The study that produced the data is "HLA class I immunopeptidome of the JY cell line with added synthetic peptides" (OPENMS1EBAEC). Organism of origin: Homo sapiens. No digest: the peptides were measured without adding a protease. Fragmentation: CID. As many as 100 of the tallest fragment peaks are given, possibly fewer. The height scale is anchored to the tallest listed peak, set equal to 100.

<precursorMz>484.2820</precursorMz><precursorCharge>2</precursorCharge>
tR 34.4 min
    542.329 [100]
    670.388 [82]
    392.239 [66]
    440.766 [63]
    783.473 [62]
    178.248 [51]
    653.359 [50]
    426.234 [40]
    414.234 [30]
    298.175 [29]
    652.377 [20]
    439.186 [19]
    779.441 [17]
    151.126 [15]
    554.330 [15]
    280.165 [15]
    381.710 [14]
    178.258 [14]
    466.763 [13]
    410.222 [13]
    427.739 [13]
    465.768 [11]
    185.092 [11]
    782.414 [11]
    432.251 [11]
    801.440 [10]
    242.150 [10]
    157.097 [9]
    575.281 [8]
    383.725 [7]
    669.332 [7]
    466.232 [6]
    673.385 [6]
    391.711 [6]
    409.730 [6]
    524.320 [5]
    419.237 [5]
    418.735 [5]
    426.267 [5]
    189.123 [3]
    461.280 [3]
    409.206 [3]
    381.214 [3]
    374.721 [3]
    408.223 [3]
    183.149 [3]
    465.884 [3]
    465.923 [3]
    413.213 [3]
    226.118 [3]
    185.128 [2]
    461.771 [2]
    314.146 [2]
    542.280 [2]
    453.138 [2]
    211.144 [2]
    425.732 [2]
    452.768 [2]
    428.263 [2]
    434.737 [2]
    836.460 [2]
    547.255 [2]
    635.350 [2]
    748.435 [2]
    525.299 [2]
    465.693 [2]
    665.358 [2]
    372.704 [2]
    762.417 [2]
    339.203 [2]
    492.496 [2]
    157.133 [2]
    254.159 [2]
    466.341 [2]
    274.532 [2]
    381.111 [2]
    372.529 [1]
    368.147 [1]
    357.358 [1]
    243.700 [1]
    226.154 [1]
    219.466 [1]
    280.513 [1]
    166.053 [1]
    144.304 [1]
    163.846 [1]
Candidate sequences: {"SPIQKPQGL": "99%"}
Modified residues: none; Chemical formula: C43H74N12O13; Precursor mass error: -0.4 ppm; Matched intensity: 70%; Backbone bonds with an ion: 7 of 8; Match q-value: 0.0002; Taxon: Homo sapiens; Precursor neutral mass: 966.549 Da; Order not fixed by the main ion series: P6-Q7
Annotation: 157.097 a2, 183.149 internal PI-CO, 185.092 b2, 189.123 y2, 211.144 internal PI, 226.118 internal PQ, 226.154 internal KP, 242.150 internal IQ, 280.165 b3-H2O, 298.175 b3, 339.203 internal PIQ, 381.710 b7-NH3^2, 383.725 y7-NH3^2, 392.239 y7^2, 408.223 b4-H2O, 409.206 b4-NH3, 409.730 b8-H2O^2, 410.222 b8-NH3^2, 414.234 y4, 418.735 b8^2, 419.237 b8^2 M+1, 426.234 b4, 432.251 y8-NH3^2, 440.766 y8^2, 525.299 y5-NH3, 542.329 y5, 554.330 b5, 653.359 y6-NH3, 670.388 y6, 762.417 b7-NH3, 779.441 b7, 783.473 y7, 836.460 b8